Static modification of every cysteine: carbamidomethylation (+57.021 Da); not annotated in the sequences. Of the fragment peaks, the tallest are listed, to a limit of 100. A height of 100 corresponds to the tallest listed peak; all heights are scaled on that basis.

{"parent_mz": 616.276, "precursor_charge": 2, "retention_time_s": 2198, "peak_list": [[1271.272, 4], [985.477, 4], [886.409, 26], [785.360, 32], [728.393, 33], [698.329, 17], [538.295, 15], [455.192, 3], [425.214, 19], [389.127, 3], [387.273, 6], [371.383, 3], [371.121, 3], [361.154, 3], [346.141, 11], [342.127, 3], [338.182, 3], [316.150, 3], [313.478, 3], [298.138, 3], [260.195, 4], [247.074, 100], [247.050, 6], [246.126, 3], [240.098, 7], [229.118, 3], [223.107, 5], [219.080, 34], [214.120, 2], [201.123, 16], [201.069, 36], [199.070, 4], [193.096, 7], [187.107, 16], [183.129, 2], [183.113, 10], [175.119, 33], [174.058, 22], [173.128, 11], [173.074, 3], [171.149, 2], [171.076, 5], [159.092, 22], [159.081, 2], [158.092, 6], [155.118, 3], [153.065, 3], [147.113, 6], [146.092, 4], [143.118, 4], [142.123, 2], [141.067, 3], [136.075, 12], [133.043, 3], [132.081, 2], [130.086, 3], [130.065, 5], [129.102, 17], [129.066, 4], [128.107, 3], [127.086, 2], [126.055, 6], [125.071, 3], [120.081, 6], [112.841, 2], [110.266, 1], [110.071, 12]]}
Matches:
  MDVTSCISYR	almost certain, 99%
Calculated mass: 1230.5373 Da
Intensity explained: 54%
From protein: Influenza virus NS1A-binding protein (IVNS1ABP, Q9Y6Y0)
Residues: 129-138
Protein's organism: Homo sapiens
Stretches of unproven order: M1-D2
Annotation:
  247.074 b2
  219.080 a2
  175.119 y1
  785.360 y6
  886.409 y7
  425.214 y3
  698.329 y5
  201.123 internal VT
  538.295 y4
  136.075 immonium Y
  173.128 internal VT-CO
  346.141 b3
  183.113 internal VT-H2O
  158.092 y1-NH3
  985.477 y8
  361.154 internal SCI
  133.043 immonium C(cam)
  338.182 y2
  316.150 internal DVT
  298.138 internal DVT-H2O

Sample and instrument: Organism of origin: Homo sapiens. The study maps proteins that co-purify with FLAG-tagged RAD52 in HEK293T cells and asks how the interactome changes when CPSF6 is depleted by shRNA. RAD52-FLAG pulldowns from CPSF6-knockdown and control-shRNA cells are compared, with an empty-vector FLAG pulldown as background control. The sample: strain: HEK293T; material: cells; genotype: control shRNA; extract: anti-FLAG immunoprecipitation. Cleaved with trypsin. Instrument: Q Exactive, HCD.